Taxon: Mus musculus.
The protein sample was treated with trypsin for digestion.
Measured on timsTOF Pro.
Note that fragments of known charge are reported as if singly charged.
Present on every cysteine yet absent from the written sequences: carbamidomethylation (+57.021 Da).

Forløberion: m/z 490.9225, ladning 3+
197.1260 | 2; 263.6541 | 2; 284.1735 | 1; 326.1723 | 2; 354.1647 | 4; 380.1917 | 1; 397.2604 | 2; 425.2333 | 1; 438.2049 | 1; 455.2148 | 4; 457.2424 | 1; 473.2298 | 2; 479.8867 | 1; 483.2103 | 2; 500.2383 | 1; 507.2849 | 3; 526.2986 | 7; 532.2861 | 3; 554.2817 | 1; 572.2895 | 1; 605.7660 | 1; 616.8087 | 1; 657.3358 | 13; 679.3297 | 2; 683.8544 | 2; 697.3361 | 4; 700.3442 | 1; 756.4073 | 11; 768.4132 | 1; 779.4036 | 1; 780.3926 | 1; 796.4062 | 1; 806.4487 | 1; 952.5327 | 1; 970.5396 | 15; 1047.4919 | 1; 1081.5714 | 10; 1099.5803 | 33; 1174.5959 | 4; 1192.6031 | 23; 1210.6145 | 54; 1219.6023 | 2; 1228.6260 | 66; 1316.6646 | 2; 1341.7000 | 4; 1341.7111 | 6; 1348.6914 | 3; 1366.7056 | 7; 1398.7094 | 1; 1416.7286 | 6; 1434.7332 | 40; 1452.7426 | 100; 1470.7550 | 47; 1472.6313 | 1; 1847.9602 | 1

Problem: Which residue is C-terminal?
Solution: Lysine [K].

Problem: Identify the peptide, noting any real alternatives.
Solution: ELEEK(+86.04)VMELHK
P(correct): 0.90

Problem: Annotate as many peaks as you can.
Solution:
1228.6260: y(9)
1210.6145: y(9)-H2O
1470.7550: prec
1099.5803: y(8)
970.5396: y(7)
657.3358: y(5)
756.4073: y(6)
1081.5714: y(8)-H2O
526.2986: y(4)
1341.7111: y(10)
354.1647: b(3)-H2O
697.3361: b(5)-H2O
483.2103: b(4)-H2O
397.2604: y(3)
263.6541: y(4)(2+)
473.2298: b(7)(2+)
284.1735: y(2)
796.4062: b(6)-H2O
952.5327: y(7)-H2O
572.2895: internal-EEK(+86.04)V
380.1917: internal-ELH

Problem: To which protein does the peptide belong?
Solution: Protein 4.1 (Epb41, P48193), residues 363 to 373.

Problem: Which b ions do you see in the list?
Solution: b7.

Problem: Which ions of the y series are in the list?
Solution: y2, y3, y4, y5, y6, y7, y8, y9 and y10.